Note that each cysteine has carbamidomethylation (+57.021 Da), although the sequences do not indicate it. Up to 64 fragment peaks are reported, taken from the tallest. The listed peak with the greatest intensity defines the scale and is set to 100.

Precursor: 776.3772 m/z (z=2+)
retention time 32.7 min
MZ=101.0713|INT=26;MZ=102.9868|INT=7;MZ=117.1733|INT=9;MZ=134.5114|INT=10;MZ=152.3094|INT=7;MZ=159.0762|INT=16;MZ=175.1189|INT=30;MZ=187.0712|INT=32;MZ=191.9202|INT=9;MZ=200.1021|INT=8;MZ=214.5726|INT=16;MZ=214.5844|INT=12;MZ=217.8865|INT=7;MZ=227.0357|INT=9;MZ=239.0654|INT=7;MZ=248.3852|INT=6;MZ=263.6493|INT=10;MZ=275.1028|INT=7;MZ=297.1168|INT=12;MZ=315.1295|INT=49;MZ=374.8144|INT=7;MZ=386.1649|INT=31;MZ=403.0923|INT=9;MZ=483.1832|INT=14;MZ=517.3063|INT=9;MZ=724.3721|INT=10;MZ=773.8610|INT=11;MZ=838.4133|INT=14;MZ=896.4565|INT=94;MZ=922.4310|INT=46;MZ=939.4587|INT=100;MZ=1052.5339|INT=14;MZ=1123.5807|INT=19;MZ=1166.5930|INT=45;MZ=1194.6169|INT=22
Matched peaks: 175.1189 [y1 +R]; 724.3721 [y5]; 838.4133 [y6 +N]; 939.4587 [y7 +T]; 1052.5339 [y8 +I]; 1166.5930 [y9 +N]; 187.0712 [b2 +DA]; 315.1295 [b3 +Q]; 386.1649 [b4 +A]; 922.4310 [y7-17]; 297.1168 [b3-18]; 483.1832 [b5-17]; 159.0762 [a2]; 200.1021 [int AQ]; 101.0713 [Q immonium]
Candidate sequences:
- DAQANITNTNYK(+43.01)R (confidence 85%)
Modified residues: carbamylation on K12
Explained intensity: 61%
Bonds covered: 8 of 12
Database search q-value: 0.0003
From protein: Nebulin (Neb, A0A571BF58)
Protein positions: 2122-2134
Species: Mus musculus
Neutral mass: 1550.740 Da
Order not shown by the fragments: D1-A2, T9-K12

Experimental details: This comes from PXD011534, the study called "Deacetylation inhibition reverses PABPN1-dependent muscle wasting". This one is from Mus musculus. Digest: trypsin. Instrument of acquisition: Q Exactive.